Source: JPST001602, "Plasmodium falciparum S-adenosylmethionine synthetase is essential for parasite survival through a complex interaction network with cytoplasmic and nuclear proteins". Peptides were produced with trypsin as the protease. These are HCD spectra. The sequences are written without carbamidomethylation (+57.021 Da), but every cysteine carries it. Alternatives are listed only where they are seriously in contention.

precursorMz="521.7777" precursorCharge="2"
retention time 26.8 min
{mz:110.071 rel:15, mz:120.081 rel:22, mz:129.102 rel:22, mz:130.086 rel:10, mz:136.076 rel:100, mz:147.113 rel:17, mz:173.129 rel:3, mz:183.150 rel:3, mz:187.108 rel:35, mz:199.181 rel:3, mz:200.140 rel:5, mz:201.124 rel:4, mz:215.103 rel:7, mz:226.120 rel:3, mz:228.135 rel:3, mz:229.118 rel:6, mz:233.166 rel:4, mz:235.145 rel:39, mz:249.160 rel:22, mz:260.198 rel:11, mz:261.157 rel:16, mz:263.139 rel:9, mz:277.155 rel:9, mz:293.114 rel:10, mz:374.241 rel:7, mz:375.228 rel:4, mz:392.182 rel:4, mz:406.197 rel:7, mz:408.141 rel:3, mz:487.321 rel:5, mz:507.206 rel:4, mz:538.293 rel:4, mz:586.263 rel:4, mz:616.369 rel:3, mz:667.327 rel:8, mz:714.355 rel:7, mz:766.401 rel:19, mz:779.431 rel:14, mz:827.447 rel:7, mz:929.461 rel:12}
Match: IYVEYDLK (confident)
Modified residues: none; Molecular formula: C50H75N9O15; Theoretical neutral mass: 1041.5383 Da; Precursor mass error: +2.5 ppm; Explained intensity: 64%; Backbone bonds with an ion: 7 of 7; Neutral mass: 1041.541 Da; Order not fixed by the main ion series: none
Annotated peaks: y1 = 147.113, y2 = 260.198, y3 = 375.228, y4 = 538.293, y5 = 667.327, y6 = 766.401, y7 = 929.461, b2 = 277.155, y1-H2O = 129.102, y1-NH3 = 130.086, a2 = 249.160, int(VE-CO) = 201.124, int(VE) = 229.118, int(YV-CO) = 235.145, int(YV) = 263.139, int(EY) = 293.114, int(YVE) = 392.182, int(EYD) = 408.141, Y immonium = 136.076